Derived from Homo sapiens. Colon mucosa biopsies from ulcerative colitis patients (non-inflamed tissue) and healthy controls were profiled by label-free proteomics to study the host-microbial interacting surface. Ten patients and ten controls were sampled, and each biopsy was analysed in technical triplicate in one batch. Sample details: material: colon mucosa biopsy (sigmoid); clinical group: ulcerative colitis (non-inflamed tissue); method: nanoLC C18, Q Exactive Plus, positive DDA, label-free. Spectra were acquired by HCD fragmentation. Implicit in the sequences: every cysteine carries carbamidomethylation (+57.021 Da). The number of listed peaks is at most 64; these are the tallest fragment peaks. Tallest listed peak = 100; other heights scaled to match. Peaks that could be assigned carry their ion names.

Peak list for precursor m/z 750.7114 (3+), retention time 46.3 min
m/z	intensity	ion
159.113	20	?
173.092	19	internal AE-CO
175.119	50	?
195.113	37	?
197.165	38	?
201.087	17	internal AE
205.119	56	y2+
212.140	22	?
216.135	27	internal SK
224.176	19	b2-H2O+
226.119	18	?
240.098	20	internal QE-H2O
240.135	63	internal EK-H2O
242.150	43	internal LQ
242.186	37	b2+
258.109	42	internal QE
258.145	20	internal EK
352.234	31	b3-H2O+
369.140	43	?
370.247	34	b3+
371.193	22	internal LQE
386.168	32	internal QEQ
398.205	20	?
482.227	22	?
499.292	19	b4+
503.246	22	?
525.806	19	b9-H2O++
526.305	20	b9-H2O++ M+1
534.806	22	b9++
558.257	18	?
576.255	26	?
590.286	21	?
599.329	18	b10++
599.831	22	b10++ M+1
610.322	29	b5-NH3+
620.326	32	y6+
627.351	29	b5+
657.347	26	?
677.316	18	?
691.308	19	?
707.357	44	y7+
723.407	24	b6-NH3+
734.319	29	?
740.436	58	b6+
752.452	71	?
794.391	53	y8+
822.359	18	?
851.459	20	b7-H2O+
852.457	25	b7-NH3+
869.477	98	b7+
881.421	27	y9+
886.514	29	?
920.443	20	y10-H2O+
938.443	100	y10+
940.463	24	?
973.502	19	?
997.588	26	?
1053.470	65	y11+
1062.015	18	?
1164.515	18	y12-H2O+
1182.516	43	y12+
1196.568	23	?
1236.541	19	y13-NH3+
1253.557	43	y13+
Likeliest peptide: KLQEQLEKAEDGSSSKEGTSV
Confidence: 0.99
Modifications: none | Theoretical neutral mass: 2249.1023 Da | Error: +4.5 ppm | Share of listed intensity explained: 67% | Backbone bonds with an ion: 15 of 20 | Protein match: Ribosome-binding protein 1 (RRBP1, Q9P2E9) | Neutral mass: 2249.112 Da